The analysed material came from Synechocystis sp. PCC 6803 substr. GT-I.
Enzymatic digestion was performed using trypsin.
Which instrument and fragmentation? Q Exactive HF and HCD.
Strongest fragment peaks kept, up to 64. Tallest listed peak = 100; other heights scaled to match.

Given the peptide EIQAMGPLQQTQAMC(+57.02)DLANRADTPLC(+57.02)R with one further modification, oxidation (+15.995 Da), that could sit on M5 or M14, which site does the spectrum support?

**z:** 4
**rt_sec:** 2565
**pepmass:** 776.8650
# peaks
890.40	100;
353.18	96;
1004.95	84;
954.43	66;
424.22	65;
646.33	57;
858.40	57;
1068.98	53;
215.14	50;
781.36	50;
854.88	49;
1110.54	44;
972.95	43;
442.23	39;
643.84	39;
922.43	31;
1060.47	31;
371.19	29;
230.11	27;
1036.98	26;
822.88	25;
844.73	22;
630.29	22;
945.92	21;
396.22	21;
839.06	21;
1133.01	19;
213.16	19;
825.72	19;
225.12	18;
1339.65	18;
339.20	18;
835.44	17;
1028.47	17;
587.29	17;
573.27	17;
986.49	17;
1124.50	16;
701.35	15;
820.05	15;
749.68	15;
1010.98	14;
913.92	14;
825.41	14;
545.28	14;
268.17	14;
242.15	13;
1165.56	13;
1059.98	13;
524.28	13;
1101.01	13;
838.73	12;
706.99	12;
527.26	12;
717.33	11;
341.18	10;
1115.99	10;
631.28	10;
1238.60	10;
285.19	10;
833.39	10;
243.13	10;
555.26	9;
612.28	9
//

A modification at M14 accounts for y15^2+ at 890.40, y16^2+ at 954.43 and y17^2+ at 1004.95, whereas one at M5 does not. The peptide is EIQAMGPLQQTQAM(+15.99)C(+57.02)DLANRADTPLC(+57.02)R; the site is M14.

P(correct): 99%
Fragment assignments: [(545.28, "y4"), (646.33, "y5"), (587.29, "y10^2+"), (643.84, "y11^2+"), (701.35, "y12^2+"), (781.36, "y13^2+"), (854.88, "y14^2+"), (890.40, "y15^2+"), (954.43, "y16^2+"), (1004.95, "y17^2+"), (1068.98, "y18^2+"), (1133.01, "y19^2+"), (825.72, "y21^3+"), (844.73, "y22^3+"), (243.13, "b2"), (371.19, "b3"), (442.23, "b4"), (573.27, "b5"), (630.29, "b6"), (822.88, "y14-CH4SO^2+"), (858.40, "y15-CH4SO^2+"), (922.43, "y16-CH4SO^2+"), (945.92, "y16-NH3^2+"), (972.95, "y17-CH4SO^2+"), (1036.98, "y18-CH4SO^2+"), (1059.98, "y18-H2O^2+"), (1060.47, "y18-NH3^2+"), (1101.01, "y19-CH4SO^2+"), (1124.50, "y19-NH3^2+"), (225.12, "b2-H2O"), (353.18, "b3-H2O"), (424.22, "b4-H2O"), (555.26, "b5-H2O"), (612.28, "b6-H2O"), (215.14, "a2"), (230.11, "int(QT)"), (242.15, "int(IQ)"), (268.17, "int(GPL)"), (339.20, "int(PLQ)"), (396.22, "int(GPLQ)")]